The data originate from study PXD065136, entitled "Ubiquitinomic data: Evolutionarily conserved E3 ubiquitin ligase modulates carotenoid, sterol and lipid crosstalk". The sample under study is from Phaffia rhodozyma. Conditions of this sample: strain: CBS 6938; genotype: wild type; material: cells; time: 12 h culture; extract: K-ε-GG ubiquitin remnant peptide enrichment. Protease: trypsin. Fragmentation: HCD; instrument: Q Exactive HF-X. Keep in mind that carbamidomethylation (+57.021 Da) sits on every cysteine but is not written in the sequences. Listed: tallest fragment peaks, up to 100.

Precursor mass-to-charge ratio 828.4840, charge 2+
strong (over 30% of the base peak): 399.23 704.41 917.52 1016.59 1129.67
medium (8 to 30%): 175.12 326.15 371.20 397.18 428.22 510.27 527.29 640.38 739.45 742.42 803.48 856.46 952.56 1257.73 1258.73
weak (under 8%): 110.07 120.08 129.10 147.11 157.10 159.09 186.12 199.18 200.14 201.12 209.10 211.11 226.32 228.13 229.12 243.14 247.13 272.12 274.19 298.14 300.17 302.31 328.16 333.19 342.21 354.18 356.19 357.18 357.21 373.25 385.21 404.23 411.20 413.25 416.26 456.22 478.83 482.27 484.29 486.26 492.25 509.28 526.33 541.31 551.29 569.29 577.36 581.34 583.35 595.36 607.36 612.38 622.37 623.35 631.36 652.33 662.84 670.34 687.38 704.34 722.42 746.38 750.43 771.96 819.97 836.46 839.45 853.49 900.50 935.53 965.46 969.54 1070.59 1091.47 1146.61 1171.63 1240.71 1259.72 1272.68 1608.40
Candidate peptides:
  VGK(gg)QIVNVPSFVVR - 99%
Modified residues: a diglycine remnant of ubiquitin on K3
Molecular formula: C75H126N22O20
Theoretical neutral mass: 1654.9519 Da
Precursor mass error: +0.9 ppm
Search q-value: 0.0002
Annotation:
704.41,y6
1016.59,y9
917.52,y8
399.23,b3
1129.67,y10
1258.73,y11 13C
1257.73,y11
640.38,b5
803.48,y7
527.29,b4
175.12,y1
510.27,b4-NH3
739.45,b6
952.56,b8
428.22,internal GK(gg)Q
371.20,internal K(gg)Q
623.35,b5-NH3
541.31,internal GK(gg)QI
484.29,internal K(gg)QI
583.35,internal K(gg)QIV
853.49,b7
274.19,y2
750.43,y12++
612.38,a5
1240.71,y11-NH3
622.37,b5-H2O
373.25,y3
722.42,b6-NH3
129.10,a2
836.46,b7-NH3
509.28,b4-H2O
819.97,parent-NH3++
300.17,internal GK(gg)
157.10,b2
607.36,y5
120.08,immonium F
687.38,y6-NH3
900.50,y8-NH3
935.53,b8-NH3